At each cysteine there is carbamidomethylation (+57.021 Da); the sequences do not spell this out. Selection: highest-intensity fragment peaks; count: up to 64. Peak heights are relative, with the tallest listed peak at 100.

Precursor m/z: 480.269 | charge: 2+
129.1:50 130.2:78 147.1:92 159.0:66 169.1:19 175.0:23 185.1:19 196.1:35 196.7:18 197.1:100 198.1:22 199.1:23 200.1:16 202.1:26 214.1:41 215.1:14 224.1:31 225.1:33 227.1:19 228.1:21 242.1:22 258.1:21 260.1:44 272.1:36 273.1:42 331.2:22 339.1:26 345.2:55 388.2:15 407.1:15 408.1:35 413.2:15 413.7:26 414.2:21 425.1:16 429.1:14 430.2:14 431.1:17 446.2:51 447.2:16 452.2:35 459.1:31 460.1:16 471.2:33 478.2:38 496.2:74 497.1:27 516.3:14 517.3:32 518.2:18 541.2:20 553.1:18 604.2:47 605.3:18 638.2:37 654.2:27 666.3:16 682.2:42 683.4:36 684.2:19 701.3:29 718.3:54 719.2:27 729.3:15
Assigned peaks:
147.1: y1
260.1: y2
446.2: y3
517.3: y4
604.2: y5
718.3: y6
242.1: b2
129.1: y1-18
701.3: y6-17
224.1: b2-18
225.1: b2-17
339.1: b3-17
425.1: b4-18
496.2: b5-18
682.2: b6-18
214.1: a2
471.2: precursor-18^2+
159.0: W immonium
447.2: y3 iso1
497.1: b5-18 iso1
605.3: y5 iso1
719.2: y6 iso1
First choice: QLNSAWIK, probability 0.99
Modifications: none
Theoretical neutral mass: 958.5236 Da
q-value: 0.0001
Source protein: F420-0:Gamma-glutamyl ligase (Tery_4381, Q10WK3)
Precursor neutral mass: 958.523 Da

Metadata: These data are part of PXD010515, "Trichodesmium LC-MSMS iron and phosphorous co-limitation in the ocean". Sample origin: Trichodesmium erythraeum IMS101. Protease for the digest: trypsin. Data were collected on Orbitrap Fusion. Expect fragment mass errors of up to 0.5 m/z.